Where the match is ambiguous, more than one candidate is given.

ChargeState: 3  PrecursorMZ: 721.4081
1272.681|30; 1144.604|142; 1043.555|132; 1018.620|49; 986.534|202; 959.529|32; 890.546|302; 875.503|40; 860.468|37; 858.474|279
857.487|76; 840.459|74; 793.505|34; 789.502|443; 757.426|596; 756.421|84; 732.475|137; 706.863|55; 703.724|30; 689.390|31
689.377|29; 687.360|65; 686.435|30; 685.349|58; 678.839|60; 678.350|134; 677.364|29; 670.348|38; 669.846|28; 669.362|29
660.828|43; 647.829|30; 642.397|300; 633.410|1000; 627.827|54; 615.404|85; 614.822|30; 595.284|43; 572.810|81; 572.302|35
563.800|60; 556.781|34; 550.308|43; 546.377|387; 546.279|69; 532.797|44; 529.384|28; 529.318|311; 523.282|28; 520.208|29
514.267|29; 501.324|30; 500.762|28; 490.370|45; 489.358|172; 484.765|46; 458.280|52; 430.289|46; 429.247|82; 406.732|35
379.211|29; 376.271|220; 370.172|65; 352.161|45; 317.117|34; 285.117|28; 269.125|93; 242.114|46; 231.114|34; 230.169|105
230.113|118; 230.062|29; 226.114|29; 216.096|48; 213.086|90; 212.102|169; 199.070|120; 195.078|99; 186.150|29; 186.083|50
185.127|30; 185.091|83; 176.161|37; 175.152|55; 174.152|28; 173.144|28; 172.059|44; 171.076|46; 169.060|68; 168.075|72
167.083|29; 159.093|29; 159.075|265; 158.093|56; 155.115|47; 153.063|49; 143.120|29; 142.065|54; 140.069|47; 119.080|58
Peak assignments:
- 376.271: y1 +K[+229.1629]
- 489.358: y2 +L
- 546.377: y3 +G
- 633.410: y4 +S
- 732.475: y5 +V
- 789.502: y6 +G
- 890.546: y7 +T
- 1018.620: y8 +Q
- 458.280: b2 +[+229.1629]-DL
- 529.318: b3 +A
- 642.397: b4 +L
- 757.426: b5 +D
- 858.474: b6 +T
- 986.534: b7 +Q
- 1043.555: b8 +G
- 1144.604: b9 +T
- 615.404: y4-H2O
- 840.459: b6-H2O
- 430.289: a2
- 501.324: a3
- 159.075: GT internal
- 185.127: LA internal
- 212.102: TQ-H2O internal
- 230.113: TQ internal
- 230.169: cleaved tag
Proposed peptide: [+229.1629]-DLALDTQGTQTGVSGLK[+229.1629]
Conf.: confident
Other contenders: n/a
Modifications: a TMT 6/10/11-plex tag on the N-terminus and a TMT 6/10/11-plex tag on K17
Formula: C87[13C]8H162N22[15N]2O32
Precursor mass error: +1.3 ppm
Share of listed intensity explained: 61%
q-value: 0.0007
Stretches of unproven order: D1-L2

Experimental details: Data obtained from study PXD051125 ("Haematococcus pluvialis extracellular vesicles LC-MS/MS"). Recorded for this sample: organism: Haematococcus pluvialis; material: extracellular vesicles from culture medium; treatment: high light (350 µmol/m2/s) and sodium acetate (45 mM) stress; extract: exosome protein extraction kit, tryptic peptides; method: TMT labelling, HPLC fractionation, LC-MS/MS. Protein digestion was performed with trypsin.